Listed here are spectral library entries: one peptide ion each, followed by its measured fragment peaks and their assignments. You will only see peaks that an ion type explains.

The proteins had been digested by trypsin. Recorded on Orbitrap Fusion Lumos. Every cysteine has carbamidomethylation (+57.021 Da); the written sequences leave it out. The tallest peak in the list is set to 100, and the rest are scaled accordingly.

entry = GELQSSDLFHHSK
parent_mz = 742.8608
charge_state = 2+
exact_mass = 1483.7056
mz|height|assignment
101.071|13|immonium Q
110.071|16|immonium H
129.102|5|y1-H2O
130.086|4|y1-NH3
147.112|7|y1
159.076|19|a2
187.071|45|b2
216.098|4|int. QS
216.134|4|y2-H2O
225.098|8|int. HS
234.144|18|y2
242.149|31|int. LQ
272.160|4|a3
275.125|16|int. HH
282.144|3|b3-H2O
300.155|25|b3
329.181|5|int. LQS
353.193|12|y3-H2O
371.203|39|y3
422.192|5|int. FHH
490.252|5|y4-H2O
508.261|34|y4
584.280|10|y10-H2O 2+
655.330|22|y5
733.847|5|p-H2O 2+
768.411|21|y6
883.435|17|y7
952.456|8|y8-H2O
970.471|36|y8
1039.486|20|y9-H2O
1057.503|100|y9
1168.537|65|y10-NH3
1185.561|17|y10
1298.645|26|y11
$$$$
Conf.: 99%

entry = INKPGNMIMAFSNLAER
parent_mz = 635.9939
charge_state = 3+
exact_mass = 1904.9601
mz|height|assignment
104.052|3|immonium M
120.081|6|immonium F
175.118|4|y1
200.139|5|a2
228.134|13|b2
286.154|100|y2-H2O
602.322|4|y5
689.352|9|y6
755.388|6|b7
836.427|13|y7
907.462|14|y8
1038.501|12|y9
$$$$
Conf.: 99%

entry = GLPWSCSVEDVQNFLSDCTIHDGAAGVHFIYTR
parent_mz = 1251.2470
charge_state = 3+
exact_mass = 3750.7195
mz|height|assignment
110.071|8|immonium H
143.117|8|a2
159.091|5|immonium W
175.119|10|y1
256.144|54|int. PW-CO
268.165|7|b3
276.164|7|y2
284.140|48|int. PW
371.171|21|int. PWS
390.178|6|int. QNF
439.228|18|y3
531.202|9|int. PWSC
552.310|11|y4
699.388|10|y5
836.437|40|y6
909.446|10|y16 2+
966.955|6|y17 2+
992.532|27|y8
1063.564|23|y9
1134.619|5|y10
1140.544|7|y20 2+
1191.624|100|y11
1289.609|5|y12-NH3
1306.653|40|y12
1424.661|7|y25-NH3 2+
1443.715|23|y13
1449.634|7|b27-H2O 2+
1556.774|5|y14
2019.927|19|y18
2394.119|25|y21
2505.139|24|y22-NH3
2621.250|33|y23
2736.269|26|y24
$$$$
Conf.: 99%

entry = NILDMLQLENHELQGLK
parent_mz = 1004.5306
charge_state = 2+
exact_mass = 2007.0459
mz|height|assignment
110.071|7|immonium H
129.102|6|y1-H2O
130.086|6|y1-NH3
147.112|14|y1
200.139|100|a2
228.134|58|b2
247.074|9|int. DM
260.199|9|y2
317.219|12|y3
341.220|9|b3
360.159|15|int. LDM
456.244|37|b4
558.363|11|y5
587.281|9|b5
687.398|10|y6
938.500|21|y8
1067.542|19|y9
1180.631|46|y10
1291.675|11|y11-NH3
1308.685|13|y11
1421.769|15|y12
$$$$
Conf.: 99%

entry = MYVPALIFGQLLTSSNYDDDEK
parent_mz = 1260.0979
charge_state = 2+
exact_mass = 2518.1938
mz|height|assignment
120.081|8|immonium F
258.145|9|y2-H2O
267.116|71|a2
268.166|10|int. VPA
276.158|10|y2
282.181|100|int. PAL
295.111|50|b2
299.172|6|int. GQL
333.156|11|int. FGQ
391.183|8|y3
394.179|11|b3
395.267|27|int. PALI
446.242|17|int. IFGQ
506.208|13|y4
621.235|15|y5
675.349|8|b6
784.298|11|y6
985.374|13|y8
1072.408|19|y9
1173.455|22|y10
1286.538|14|y11
1399.621|8|y12
1584.704|8|y14
$$$$
Conf.: 99%